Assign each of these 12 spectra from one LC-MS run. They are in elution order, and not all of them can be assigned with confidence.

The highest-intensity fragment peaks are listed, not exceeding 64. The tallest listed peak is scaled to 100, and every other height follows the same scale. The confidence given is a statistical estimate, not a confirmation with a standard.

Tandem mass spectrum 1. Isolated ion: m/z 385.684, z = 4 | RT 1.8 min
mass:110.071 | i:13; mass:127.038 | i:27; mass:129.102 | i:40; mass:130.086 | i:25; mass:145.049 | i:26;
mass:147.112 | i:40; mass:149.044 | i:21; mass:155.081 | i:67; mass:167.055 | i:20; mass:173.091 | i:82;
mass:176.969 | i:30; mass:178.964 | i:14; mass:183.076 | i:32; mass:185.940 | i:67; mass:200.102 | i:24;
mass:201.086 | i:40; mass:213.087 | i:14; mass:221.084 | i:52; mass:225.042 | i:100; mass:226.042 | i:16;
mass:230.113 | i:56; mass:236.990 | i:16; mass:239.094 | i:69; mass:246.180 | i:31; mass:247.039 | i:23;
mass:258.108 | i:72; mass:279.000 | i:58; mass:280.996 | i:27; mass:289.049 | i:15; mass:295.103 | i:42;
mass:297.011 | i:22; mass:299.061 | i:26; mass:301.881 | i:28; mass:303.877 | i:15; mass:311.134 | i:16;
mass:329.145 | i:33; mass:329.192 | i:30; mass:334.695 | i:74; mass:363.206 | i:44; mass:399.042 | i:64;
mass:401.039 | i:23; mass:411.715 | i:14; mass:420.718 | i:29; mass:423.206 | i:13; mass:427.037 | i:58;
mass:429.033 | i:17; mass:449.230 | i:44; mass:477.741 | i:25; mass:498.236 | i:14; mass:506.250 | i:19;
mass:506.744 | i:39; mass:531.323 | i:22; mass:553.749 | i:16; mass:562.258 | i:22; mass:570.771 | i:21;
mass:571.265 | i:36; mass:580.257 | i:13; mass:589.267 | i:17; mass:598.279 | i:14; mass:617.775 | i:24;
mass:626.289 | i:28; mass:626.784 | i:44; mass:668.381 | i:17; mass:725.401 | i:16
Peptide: AEAQENGD[Carbamidomethyl]HREVK
Confidence: very weak
Not ruled out: AEAQENGDH[Carbamidomethyl]REVK - very weak
Peak annotations (first sequence): 110.071 Imm-H | 129.102 y1-H2O | 130.086 y1-NH3 | 147.112 y1 | 173.091 a2 | 183.076 b2-H2O | 201.086 b2 | 246.180 y2 | 311.134 int EAQ-H2O | 329.145 int EAQ | 334.695 y5++ | 411.715 y6-H2O++ | 420.718 y6++ | 423.206 int HRE | 449.230 y7++ | 506.250 y8++ | 531.323 y4 | 562.258 y9-NH3++ | 570.771 y9++ | 626.289 y10-NH3++ | 668.381 y5

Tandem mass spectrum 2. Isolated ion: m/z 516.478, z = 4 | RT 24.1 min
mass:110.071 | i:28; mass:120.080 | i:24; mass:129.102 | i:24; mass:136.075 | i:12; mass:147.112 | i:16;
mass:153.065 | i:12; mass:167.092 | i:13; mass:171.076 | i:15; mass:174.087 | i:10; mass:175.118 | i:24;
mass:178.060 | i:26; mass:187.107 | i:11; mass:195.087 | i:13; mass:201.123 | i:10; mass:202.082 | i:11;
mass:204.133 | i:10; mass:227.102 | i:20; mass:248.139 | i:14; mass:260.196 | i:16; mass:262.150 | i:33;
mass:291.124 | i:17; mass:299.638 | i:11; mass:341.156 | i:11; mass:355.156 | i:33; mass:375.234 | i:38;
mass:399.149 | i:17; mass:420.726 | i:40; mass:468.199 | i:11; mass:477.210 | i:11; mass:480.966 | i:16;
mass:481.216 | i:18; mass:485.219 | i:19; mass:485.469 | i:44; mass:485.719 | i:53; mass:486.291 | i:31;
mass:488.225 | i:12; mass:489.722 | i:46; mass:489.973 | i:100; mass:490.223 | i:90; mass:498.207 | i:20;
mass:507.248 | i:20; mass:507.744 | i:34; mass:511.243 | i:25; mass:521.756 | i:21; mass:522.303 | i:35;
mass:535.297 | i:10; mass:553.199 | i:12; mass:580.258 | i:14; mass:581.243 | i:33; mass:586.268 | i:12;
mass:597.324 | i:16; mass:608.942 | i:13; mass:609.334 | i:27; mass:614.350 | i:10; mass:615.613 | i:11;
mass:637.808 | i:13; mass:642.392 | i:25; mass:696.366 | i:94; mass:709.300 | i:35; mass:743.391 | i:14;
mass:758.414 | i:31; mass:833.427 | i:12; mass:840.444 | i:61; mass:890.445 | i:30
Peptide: NSSQGS[Phospho]VDVSMGHSSFISR with an M+1 precursor
Confidence: weak
Not ruled out: NSS[Phospho]QGSVDVSMGHSSFISR with an M+1 precursor - very weak; NSSQGSVDVS[Phospho]MGHSSFISR with an M+1 precursor - very weak
Source protein: Forkhead box protein K2 (FOXK2, Q01167); Protein's organism: Homo sapiens
Peak annotations (first sequence): 110.071 Imm-H | 120.080 Imm-F | 174.087 a2 | 175.118 y1 | 202.082 b2 | 262.150 y2 | 375.234 y3 | 511.243 y9++ | 522.303 y4 | 609.334 y5 | 696.366 y6 | 833.427 y7 | 890.445 y8

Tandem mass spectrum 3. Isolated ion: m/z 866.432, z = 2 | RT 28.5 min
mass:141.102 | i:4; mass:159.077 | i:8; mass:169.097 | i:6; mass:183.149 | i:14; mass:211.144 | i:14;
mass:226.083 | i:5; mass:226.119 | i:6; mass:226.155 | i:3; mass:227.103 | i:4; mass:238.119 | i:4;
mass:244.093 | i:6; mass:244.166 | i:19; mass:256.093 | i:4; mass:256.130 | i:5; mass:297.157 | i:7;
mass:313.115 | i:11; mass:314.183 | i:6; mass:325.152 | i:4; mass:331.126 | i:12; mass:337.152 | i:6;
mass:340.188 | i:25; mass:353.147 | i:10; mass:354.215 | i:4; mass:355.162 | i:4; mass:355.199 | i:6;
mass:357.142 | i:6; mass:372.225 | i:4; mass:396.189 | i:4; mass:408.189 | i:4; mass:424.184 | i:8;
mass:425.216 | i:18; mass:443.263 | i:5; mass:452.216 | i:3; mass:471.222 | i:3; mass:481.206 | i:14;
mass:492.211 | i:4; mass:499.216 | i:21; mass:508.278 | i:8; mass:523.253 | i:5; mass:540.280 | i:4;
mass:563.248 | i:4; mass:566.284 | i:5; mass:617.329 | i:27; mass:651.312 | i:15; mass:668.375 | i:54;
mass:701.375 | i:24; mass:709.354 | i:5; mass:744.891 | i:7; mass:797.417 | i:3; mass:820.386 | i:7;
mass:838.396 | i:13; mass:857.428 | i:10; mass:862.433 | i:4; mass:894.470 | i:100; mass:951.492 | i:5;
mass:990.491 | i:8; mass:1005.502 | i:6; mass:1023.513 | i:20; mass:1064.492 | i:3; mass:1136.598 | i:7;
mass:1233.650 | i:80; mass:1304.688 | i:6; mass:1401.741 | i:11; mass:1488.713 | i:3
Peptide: E[Carbamidomethyl]GSPAPLEPEPGAAQPK
Confidence: weak
Not ruled out: [Carbamidomethyl]-EGSPAPLEPEPGAAQPK - very weak
Peak annotations (first sequence): 141.102 int PA-CO | 159.077 a1 | 169.097 int PA | 183.149 int PL-CO | 211.144 int PL | 226.083 b2-H2O | 226.119 int QP | 226.155 y2-H2O | 227.103 int EP | 238.119 int SPA-H2O | 244.093 b2 | 244.166 y2 | 256.130 int SPA | 297.157 int AQP | 313.115 b3-H2O | 331.126 b3 | 340.188 int PLE | 354.215 y3-H2O | 355.162 int EPGA | 355.199 y3-NH3 | 372.225 y3 | 425.216 int PGAAQ | 443.263 y4 | 452.216 int PEPGA | 471.222 a5 | 481.206 b5-H2O | 499.216 b5 | 508.278 int PAPLE | 523.253 int PEPGAA | 566.284 int PLEPE | 617.329 y12++ | 668.375 y7 | 701.375 y14++ | 709.354 b7 | 744.891 y15++ | 797.417 y8 | 820.386 b8-H2O | 838.396 b8 | 857.428 precursor-H2O++ | 894.470 y9 | 1005.502 y10-H2O | 1023.513 y10 | 1064.492 b10 | 1136.598 y11 | 1233.650 y12 | 1304.688 y13 | 1401.741 y14 | 1488.713 b15

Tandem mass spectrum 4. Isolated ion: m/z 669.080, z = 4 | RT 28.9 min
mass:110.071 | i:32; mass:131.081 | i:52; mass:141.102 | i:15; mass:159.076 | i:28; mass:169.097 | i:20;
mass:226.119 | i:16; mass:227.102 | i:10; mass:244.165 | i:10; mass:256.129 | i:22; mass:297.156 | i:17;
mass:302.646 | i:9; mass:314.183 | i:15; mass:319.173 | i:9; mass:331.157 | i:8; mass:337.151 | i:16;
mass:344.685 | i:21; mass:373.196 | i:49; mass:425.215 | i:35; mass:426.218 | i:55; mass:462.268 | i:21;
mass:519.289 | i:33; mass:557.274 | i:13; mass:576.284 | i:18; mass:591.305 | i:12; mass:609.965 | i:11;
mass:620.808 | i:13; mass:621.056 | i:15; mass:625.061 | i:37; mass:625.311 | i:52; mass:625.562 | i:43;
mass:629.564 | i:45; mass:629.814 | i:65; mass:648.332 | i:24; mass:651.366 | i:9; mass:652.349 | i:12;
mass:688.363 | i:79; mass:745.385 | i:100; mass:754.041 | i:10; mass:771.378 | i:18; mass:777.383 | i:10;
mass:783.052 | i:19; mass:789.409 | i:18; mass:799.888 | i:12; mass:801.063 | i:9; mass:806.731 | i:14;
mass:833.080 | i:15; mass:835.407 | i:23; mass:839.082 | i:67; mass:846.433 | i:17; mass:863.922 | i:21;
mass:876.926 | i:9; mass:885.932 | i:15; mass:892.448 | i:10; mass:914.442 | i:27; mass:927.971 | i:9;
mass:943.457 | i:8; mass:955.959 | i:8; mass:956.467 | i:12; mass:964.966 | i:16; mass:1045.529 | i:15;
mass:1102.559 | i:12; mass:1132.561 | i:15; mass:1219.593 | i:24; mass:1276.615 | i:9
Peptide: SAPASPNH[Carbamidomethyl]AGVLSAHSSGAQTPESLSR
Confidence: very weak
Not ruled out: SAPASPNHAGVLSAH[Carbamidomethyl]SSGAQTPESLSR - very weak; SAPASPNHAGVLSAHSSGAQTPE[Carbamidomethyl]SLSR - very weak
Peak annotations (first sequence): 110.071 Imm-H | 131.081 a2 | 159.076 b2 | 256.129 b3 | 344.685 y6++ | 462.268 y4 | 591.305 y5 | 629.564 y25++++ | 629.814 y25++++ 13C | 688.363 y6 | 754.041 y22+++ | 771.378 b16++ | 783.052 y23+++ | 789.409 y7 | 806.731 y24+++ | 839.082 y25+++ | 892.448 y18++ | 927.971 y19++ | 1045.529 y10 | 1132.561 y11 | 1219.593 y12

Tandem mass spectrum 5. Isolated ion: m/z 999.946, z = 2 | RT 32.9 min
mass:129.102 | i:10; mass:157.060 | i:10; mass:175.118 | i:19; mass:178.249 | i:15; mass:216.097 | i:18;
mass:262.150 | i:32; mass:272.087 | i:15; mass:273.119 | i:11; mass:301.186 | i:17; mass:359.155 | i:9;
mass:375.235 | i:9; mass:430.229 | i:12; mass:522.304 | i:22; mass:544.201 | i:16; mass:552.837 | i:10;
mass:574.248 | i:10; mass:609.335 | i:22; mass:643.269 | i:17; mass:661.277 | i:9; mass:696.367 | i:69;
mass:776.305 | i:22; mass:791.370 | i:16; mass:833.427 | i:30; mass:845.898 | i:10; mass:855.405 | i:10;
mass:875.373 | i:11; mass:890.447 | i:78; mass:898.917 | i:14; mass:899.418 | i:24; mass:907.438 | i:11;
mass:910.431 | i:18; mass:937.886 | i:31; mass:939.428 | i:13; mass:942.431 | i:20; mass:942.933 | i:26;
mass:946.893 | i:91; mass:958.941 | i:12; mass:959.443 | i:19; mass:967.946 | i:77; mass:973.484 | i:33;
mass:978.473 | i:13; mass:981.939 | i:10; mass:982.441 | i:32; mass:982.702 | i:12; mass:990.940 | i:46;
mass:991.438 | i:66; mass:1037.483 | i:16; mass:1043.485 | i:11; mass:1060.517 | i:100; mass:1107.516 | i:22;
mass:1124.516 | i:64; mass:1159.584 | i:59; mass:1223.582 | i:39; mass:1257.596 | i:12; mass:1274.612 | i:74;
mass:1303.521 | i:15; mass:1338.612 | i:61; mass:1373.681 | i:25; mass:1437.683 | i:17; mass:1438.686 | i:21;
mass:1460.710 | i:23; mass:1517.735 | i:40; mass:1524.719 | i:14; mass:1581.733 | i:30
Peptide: N[Deamidated]SSQGSVDVSM[Oxidation]GHSSFISR
Confidence: very strong
Mods: deamidation on N1 and oxidation on M11; Backbone bonds with an ion: 18 of 18; Source protein: Forkhead box protein K2 (FOXK2, Q01167); Protein's organism: Homo sapiens
Peak annotations: 175.118 y1 | 216.097 int SQ | 262.150 y2 | 272.087 b3-H2O | 273.119 int SQG | 359.155 int GSVD | 375.235 y3 | 522.304 y4 | 544.201 b6-H2O | 609.335 y5 | 643.269 b7-H2O | 661.277 b7 | 696.367 y6 | 776.305 b8 | 791.370 y15++ | 833.427 y7 | 855.405 y16++ | 875.373 b9 | 890.447 y8 | 898.917 y17++ | 899.418 y17++ 13C | 910.431 y18-CH4SO++ | 942.431 y18++ | 942.933 y18++ 13C | 967.946 precursor-CH4SO++ | 973.484 y9-CH4SO | 990.940 precursor-H2O++ | 991.438 precursor-NH3++ | 1037.483 y9 | 1060.517 y10-CH4SO | 1124.516 y10 | 1159.584 y11-CH4SO | 1223.582 y11 | 1274.612 y12-CH4SO | 1303.521 b13 | 1338.612 y12 | 1373.681 y13-CH4SO | 1437.683 y13 | 1438.686 y13 13C | 1460.710 y14-CH4SO | 1517.735 y15-CH4SO | 1524.719 y14 | 1581.733 y15

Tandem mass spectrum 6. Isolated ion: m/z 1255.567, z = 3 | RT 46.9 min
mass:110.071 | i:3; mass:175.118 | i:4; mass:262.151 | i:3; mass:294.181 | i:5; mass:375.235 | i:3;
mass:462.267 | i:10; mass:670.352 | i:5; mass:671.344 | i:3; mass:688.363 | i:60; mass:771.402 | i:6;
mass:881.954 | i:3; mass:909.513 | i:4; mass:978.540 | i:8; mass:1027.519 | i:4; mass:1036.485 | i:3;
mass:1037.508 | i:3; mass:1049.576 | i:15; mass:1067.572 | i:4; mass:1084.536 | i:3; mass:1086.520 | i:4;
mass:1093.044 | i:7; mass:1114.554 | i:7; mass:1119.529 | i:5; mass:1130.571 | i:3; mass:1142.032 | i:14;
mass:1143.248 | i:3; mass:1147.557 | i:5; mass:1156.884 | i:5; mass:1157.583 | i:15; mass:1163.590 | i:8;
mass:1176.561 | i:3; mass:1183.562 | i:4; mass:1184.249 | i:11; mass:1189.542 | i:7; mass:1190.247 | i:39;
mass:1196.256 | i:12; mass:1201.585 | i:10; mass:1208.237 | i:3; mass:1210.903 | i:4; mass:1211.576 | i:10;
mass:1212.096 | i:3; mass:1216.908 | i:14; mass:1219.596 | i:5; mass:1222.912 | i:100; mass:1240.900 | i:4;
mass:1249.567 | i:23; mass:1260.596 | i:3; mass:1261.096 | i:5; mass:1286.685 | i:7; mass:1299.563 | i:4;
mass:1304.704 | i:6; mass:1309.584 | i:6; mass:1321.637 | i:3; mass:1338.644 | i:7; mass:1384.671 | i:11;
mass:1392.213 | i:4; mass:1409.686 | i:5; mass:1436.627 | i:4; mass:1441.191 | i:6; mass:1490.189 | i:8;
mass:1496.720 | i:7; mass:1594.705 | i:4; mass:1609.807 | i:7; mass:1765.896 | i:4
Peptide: TPLGPLSSRS[Phospho]APAS[Phospho]PNHAGVLSAHSSGAQT[Phospho]PESLSR
Confidence: strong
Mods: phosphorylation on S10, phosphorylation on S14 and phosphorylation on T30; Backbone bonds with an ion: 13 of 35; Source protein: Forkhead box protein K2 (FOXK2, Q01167); Protein's organism: Homo sapiens
Peak annotations: 110.071 Imm-H | 175.118 y1 | 262.151 y2 | 294.181 b3-H2O | 375.235 y3 | 462.267 y4 | 670.352 y6-H2O | 671.344 y6-NH3 | 688.363 y6 | 771.402 y7-H3PO4 | 909.513 b9 | 978.540 b10-H3PO4 | 1027.519 y10-H3PO4 | 1036.485 y20++ | 1049.576 b11-H3PO4 | 1093.044 y22-H3PO4++ | 1114.554 y11-H3PO4 | 1142.032 y22++ | 1147.557 b11 | 1176.561 y23-H3PO4++ | 1189.542 y34+++ | 1201.585 y12-H3PO4 | 1222.912 precursor-H3PO4+++ | 1249.567 precursor-H2O+++ | 1260.596 y25-H3PO4++ | 1261.096 y25-H3PO4++ 13C | 1299.563 y12 | 1309.584 y25++ | 1338.644 y13-H3PO4 | 1384.671 b14-H3PO4 | 1409.686 y14-H3PO4 | 1436.627 y13 | 1490.189 b30-H3PO4++ | 1496.720 y15-H3PO4 | 1594.705 y15 | 1609.807 y16-H3PO4 | 1765.896 y18-H3PO4

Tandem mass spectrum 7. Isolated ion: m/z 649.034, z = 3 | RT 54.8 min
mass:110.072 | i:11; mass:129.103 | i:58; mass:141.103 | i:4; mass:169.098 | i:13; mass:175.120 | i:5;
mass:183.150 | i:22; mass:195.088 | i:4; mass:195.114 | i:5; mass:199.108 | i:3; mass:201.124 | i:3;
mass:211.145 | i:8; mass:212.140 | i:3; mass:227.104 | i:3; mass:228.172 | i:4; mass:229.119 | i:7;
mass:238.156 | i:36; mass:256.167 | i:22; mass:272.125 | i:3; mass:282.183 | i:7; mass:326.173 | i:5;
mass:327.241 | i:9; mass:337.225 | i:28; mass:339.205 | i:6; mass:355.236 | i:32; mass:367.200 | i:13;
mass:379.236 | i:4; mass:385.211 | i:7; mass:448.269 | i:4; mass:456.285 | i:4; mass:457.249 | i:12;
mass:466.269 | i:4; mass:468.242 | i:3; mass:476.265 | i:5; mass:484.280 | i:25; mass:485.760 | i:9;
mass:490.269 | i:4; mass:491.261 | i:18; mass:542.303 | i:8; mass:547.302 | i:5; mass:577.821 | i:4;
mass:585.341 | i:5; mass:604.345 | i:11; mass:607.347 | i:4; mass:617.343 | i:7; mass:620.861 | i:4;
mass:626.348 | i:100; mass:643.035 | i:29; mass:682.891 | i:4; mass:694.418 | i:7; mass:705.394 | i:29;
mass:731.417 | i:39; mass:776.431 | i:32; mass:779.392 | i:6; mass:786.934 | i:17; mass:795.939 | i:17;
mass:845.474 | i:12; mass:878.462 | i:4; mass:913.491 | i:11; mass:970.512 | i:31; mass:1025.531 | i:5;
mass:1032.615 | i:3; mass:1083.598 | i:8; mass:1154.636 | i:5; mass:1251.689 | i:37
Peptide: [Formyl]-VKVEPIPAIGHATLGTASR
Confidence: moderate
Peak annotations: 110.072 Imm-H | 141.103 int PA-CO | 169.098 int PA | 175.120 y1 | 183.150 int PI-CO | 195.088 int GH | 199.108 int EP-CO | 201.124 int VE-CO | 211.145 int PI | 227.104 int EP | 228.172 a2 | 229.119 int VE | 238.156 b2-H2O | 256.167 b2 | 282.183 int IPA | 326.173 int VEP | 327.241 a3 | 337.225 b3-H2O | 339.205 int PAIG | 355.236 b3 | 379.236 int PIPA | 456.285 a4 | 457.249 y9++ | 466.269 b4-H2O | 476.265 int PAIGH | 484.280 b4 | 485.760 y10++ | 491.261 y5 | 542.303 y11++ | 547.302 int PAIGHA | 577.821 y12++ | 585.341 b11++ | 604.345 y6 | 617.343 y13-H2O++ | 620.861 b12++ | 626.348 y13++ | 643.035 precursor-H2O+++ | 682.891 y14++ | 694.418 b6 | 705.394 y7 | 731.417 y15++ | 776.431 y8 | 786.934 y16-H2O++ | 795.939 y16++ | 845.474 y17++ | 913.491 y9 | 970.512 y10 | 1032.615 b10 | 1083.598 y11 | 1154.636 y12 | 1251.689 y13

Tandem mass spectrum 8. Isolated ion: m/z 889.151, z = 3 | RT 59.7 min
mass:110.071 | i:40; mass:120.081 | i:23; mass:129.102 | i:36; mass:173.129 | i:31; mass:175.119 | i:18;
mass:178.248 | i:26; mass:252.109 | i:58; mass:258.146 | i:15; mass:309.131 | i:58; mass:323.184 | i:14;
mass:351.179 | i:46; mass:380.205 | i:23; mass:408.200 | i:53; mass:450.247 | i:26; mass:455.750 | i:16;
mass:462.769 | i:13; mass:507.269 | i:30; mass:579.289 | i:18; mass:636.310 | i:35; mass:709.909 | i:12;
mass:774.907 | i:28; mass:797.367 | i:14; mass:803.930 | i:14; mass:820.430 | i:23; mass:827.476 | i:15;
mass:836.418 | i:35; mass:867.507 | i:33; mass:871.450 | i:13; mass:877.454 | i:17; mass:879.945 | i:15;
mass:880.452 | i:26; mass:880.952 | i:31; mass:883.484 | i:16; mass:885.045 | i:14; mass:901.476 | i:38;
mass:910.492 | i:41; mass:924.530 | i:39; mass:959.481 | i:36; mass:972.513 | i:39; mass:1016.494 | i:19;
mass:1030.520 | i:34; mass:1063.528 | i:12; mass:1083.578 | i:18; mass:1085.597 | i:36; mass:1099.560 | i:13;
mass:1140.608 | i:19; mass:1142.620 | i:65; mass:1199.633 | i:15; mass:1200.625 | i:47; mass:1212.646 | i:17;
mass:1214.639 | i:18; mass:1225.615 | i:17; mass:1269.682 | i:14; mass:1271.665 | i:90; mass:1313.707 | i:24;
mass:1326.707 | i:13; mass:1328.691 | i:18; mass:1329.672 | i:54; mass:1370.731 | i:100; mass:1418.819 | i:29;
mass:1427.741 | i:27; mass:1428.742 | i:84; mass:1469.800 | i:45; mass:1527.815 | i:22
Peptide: no confident match

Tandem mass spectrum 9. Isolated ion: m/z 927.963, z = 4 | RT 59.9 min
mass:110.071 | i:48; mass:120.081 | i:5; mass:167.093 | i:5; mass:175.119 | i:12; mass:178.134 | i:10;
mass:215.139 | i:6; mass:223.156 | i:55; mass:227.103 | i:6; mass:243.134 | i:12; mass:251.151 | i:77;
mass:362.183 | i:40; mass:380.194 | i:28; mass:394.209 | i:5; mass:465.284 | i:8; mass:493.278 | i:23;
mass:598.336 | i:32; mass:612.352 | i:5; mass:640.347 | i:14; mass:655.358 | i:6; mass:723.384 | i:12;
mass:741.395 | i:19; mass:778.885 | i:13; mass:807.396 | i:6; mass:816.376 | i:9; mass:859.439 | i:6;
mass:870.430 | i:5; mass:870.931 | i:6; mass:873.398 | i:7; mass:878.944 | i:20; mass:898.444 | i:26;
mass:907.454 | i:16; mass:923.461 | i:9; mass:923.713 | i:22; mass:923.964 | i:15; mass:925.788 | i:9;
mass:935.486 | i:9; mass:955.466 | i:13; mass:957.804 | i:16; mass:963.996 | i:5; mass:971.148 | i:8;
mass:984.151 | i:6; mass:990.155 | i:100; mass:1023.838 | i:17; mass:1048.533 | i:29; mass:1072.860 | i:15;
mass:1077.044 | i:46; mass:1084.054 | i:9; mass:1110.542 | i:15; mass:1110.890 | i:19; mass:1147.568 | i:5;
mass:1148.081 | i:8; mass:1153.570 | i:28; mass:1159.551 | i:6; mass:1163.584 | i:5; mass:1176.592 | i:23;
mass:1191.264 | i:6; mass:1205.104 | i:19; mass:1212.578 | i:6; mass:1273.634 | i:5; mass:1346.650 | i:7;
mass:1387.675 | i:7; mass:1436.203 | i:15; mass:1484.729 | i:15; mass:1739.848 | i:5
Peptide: no reliable match

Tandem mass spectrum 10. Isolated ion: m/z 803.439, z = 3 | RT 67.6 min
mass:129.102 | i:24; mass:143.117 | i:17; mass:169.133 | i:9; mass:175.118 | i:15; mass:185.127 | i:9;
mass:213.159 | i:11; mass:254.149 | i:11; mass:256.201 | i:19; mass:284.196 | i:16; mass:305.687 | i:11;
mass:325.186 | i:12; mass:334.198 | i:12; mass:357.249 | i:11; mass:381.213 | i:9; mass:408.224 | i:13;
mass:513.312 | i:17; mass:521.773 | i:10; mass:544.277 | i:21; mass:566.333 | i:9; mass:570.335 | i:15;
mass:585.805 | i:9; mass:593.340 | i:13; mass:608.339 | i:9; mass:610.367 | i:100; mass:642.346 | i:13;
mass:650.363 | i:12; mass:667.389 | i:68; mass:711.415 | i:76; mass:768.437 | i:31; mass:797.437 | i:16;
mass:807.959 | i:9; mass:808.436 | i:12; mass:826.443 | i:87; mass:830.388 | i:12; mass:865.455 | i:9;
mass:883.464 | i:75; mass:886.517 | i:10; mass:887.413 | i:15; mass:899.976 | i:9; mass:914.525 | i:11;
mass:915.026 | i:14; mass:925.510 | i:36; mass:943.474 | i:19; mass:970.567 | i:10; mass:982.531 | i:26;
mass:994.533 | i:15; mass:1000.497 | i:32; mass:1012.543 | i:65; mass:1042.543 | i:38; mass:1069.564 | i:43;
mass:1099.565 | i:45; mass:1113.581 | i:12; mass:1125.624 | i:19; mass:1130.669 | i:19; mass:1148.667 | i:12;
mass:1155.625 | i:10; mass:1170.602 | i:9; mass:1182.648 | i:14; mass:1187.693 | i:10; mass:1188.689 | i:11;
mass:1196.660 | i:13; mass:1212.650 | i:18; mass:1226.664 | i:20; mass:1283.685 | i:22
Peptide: unassigned

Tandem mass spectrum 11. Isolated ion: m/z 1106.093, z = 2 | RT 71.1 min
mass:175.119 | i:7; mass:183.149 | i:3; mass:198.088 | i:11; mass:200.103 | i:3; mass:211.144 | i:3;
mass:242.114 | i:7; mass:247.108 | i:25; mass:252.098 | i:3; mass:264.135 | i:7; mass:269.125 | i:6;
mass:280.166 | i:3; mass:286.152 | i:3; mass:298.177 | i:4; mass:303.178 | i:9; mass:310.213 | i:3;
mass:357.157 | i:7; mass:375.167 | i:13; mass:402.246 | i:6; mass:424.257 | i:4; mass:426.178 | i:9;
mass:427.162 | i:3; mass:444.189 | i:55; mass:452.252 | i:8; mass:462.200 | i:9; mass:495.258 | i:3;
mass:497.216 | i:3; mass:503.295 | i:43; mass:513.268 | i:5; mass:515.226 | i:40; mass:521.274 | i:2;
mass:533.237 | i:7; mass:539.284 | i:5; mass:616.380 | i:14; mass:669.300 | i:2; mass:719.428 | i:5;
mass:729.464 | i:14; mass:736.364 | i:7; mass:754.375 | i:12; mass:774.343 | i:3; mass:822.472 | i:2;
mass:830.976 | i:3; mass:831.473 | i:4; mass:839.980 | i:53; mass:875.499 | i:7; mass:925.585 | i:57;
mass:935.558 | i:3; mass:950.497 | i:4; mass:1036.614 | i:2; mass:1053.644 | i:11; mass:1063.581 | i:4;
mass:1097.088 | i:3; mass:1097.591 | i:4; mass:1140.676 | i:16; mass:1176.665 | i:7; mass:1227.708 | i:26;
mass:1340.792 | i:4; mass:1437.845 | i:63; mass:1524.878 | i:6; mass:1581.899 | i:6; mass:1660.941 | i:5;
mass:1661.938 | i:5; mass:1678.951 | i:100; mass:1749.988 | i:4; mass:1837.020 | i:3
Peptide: [Formyl]-FAQSAPGSPLSSQPVLITVQR
Confidence: strong
Mods: formylation on the N-terminus; Backbone bonds with an ion: 18 of 20; Source protein: Forkhead box protein K2 (FOXK2, Q01167); Protein's organism: Homo sapiens
Peak annotations: 175.119 y1 | 183.149 int PL-CO | 200.103 int AQ | 211.144 int PL | 242.114 int PGS | 247.108 b2 | 280.166 int SPL-H2O | 286.152 y2-NH3 | 298.177 int SPL | 303.178 y2 | 310.213 int PVL | 357.157 b3-H2O | 375.167 b3 | 402.246 y3 | 444.189 b4-H2O | 452.252 int PGSPL | 462.200 b4 | 503.295 y4 | 513.268 int PLSSQ | 515.226 b5-H2O | 533.237 b5 | 539.284 int PGSPLS | 616.380 y5 | 669.300 b7-H2O | 719.428 y13++ | 729.464 y6 | 774.343 b8 | 830.976 y16-H2O++ | 831.473 y16-NH3++ | 839.980 y16++ | 875.499 y17++ | 925.585 y8 | 1036.614 y9-NH3 | 1053.644 y9 | 1097.088 precursor-H2O++ | 1097.591 precursor-NH3++ | 1140.676 y10 | 1227.708 y11 | 1340.792 y12 | 1437.845 y13 | 1524.878 y14 | 1581.899 y15 | 1660.941 y16-H2O | 1661.938 y16-NH3 | 1678.951 y16 | 1749.988 y17 | 1837.020 y18

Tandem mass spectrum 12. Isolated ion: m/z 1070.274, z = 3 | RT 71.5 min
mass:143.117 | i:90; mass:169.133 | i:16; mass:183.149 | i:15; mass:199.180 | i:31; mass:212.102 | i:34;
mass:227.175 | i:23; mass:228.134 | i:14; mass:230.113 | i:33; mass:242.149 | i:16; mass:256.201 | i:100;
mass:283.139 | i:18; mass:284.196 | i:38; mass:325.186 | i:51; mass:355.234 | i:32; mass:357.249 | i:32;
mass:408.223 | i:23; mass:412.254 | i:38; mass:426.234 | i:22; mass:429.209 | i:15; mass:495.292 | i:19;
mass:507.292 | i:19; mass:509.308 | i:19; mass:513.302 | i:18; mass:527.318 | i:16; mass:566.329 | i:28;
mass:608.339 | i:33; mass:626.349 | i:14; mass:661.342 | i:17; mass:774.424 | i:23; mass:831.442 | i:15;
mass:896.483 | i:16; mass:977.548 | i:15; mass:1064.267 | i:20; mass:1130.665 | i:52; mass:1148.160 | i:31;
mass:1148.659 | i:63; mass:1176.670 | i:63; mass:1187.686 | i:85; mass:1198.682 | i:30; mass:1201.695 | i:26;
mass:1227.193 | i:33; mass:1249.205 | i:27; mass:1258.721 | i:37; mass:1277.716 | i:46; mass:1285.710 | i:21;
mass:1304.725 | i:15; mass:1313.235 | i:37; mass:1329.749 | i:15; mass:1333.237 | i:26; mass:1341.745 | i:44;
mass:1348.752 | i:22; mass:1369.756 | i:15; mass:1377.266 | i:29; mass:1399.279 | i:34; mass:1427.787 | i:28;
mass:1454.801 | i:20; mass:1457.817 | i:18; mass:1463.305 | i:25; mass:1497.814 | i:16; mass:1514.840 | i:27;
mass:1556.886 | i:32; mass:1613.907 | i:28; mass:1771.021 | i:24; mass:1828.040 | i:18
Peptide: no confident match

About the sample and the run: Organism(s): Homo sapiens. Sample conditions: material: immunoprecipitated FOXK2 protein; extract: FOXK2 immunoprecipitation, S-Trap digest. The digesting enzyme was trypsin. Acquisition details: instrument Orbitrap Fusion Lumos, fragmentation HCD.